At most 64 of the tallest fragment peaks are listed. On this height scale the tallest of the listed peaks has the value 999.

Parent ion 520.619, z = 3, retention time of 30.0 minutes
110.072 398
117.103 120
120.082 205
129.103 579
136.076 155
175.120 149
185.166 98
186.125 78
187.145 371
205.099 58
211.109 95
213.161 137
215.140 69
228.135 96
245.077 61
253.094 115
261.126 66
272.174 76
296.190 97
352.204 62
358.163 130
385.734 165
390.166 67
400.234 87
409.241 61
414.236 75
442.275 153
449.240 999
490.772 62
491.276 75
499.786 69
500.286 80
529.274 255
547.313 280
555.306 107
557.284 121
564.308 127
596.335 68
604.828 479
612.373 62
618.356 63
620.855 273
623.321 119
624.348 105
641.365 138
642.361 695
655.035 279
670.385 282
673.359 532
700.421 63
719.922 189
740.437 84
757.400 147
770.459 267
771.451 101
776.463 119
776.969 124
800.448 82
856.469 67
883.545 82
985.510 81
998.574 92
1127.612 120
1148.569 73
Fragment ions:
m/z 175.120: y1 +R
m/z 296.190: y4^2+ +LFR
m/z 409.241: y6^2+ +PE
m/z 490.772: y7^2+ +Y
m/z 547.313: y8^2+ +L
m/z 604.828: y9^2+ +D
m/z 673.359: y10^2+ +H
m/z 449.240: y10^3+
m/z 215.140: b2 +TL
m/z 352.204: b3 +H
m/z 800.448: y6-17
m/z 400.234: y6-18^2+
m/z 187.145: a2
m/z 390.166: internal-YPE
m/z 110.072: Imm-H
m/z 120.082: Imm-F
m/z 136.076: Imm-Y
m/z 491.276: y7^2+ M+1
Candidates, best first:
#1 TLHDLYPELFRR [0.99]
Molecular formula: C72H110N20O19
Calculated monoisotopic mass: 1558.8256 Da
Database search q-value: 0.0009
Protein: Adenine-specific DNA methylase, contains a Zn-ribbon domain (SAMN02745219_00716, A0A1M6CPJ4)
Protein positions: 699-710
Measured neutral mass: 1558.835 Da
Probably co-isolated: VQDGKIVVLEDLKLEQPR, 4+, precursor 520.55. Ions: b2 228.135, y2 272.174, y4 529.274, b6 641.365, y5 642.361, b7 740.437, y6 770.459, y7 883.545, y8 998.574, y9 1127.612

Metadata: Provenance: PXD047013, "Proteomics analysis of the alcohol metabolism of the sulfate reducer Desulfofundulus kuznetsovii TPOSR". Sample source (organism): Desulfofundulus sp. TPOSR. Experimental condition: strain: TPOSR (DSM 110707); genome: GCF_011393055.1; material: cells; treatment: lactate (20 mM) as electron donor; time: mid-exponential phase. Enzyme: trypsin. Setup: Orbitrap Exploris 480, HCD.